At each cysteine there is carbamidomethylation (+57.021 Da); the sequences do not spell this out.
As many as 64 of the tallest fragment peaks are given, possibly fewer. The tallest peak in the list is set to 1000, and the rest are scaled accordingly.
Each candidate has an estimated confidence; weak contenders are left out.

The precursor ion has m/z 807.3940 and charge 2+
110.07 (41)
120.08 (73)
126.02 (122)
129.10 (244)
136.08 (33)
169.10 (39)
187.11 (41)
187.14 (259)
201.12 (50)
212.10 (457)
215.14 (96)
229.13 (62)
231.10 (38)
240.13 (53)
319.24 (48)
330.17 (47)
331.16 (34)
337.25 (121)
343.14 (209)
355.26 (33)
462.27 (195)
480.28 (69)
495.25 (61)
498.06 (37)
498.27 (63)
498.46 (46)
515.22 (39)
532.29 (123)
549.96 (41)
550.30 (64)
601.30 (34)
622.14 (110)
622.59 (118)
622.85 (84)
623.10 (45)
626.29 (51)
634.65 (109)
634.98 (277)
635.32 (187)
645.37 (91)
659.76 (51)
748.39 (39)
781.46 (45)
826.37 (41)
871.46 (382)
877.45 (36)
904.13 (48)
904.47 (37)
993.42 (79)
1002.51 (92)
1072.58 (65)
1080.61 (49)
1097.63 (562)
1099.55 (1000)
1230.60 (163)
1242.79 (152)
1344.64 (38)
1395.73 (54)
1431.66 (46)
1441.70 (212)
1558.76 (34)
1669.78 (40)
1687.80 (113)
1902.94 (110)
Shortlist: {"ATPNMPMPELPRPY": "very high"}
Modified residues: none; Elemental formula: C72H112N18O20S2; Calculated monoisotopic mass: 1612.7742 Da; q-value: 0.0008; Taxon: Mus musculus; Observed mass: 1612.773 Da
Fragment matches:
110.07 (41) n/a
120.08 (73) n/a
126.02 (122) n/a
129.10 (244) n/a
136.08 (33) Y immonium
169.10 (39) n/a
187.11 (41) n/a
187.14 (259) n/a
201.12 (50) n/a
212.10 (457) n/a
215.14 (96) n/a
229.13 (62) n/a
231.10 (38) n/a
240.13 (53) n/a
319.24 (48) n/a
330.17 (47) n/a
331.16 (34) n/a
337.25 (121) n/a
343.14 (209) int(PNM)
355.26 (33) n/a
462.27 (195) n/a
480.28 (69) n/a
495.25 (61) n/a
498.06 (37) n/a
498.27 (63) n/a
498.46 (46) n/a
515.22 (39) b5
532.29 (123) y4
549.96 (41) n/a
550.30 (64) n/a
601.30 (34) n/a
622.14 (110) n/a
622.59 (118) n/a
622.85 (84) n/a
623.10 (45) n/a
626.29 (51) n/a
634.65 (109) n/a
634.98 (277) n/a
635.32 (187) n/a
645.37 (91) y5
659.76 (51) n/a
748.39 (39) n/a
781.46 (45) n/a
826.37 (41) n/a
871.46 (382) y7
877.45 (36) n/a
904.13 (48) n/a
904.47 (37) n/a
993.42 (79) n/a
1002.51 (92) y8
1072.58 (65) n/a
1080.61 (49) n/a
1097.63 (562) n/a
1099.55 (1000) y9
1230.60 (163) y10
1242.79 (152) n/a
1344.64 (38) y11
1395.73 (54) n/a
1431.66 (46) n/a
1441.70 (212) y12
1558.76 (34) n/a
1669.78 (40) n/a
1687.80 (113) n/a
1902.94 (110) n/a

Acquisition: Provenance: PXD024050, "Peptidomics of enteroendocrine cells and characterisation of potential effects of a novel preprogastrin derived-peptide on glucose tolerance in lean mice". Sample from Mus musculus. Digestion protocol: none (no protease). The peptides were measured on Q Exactive.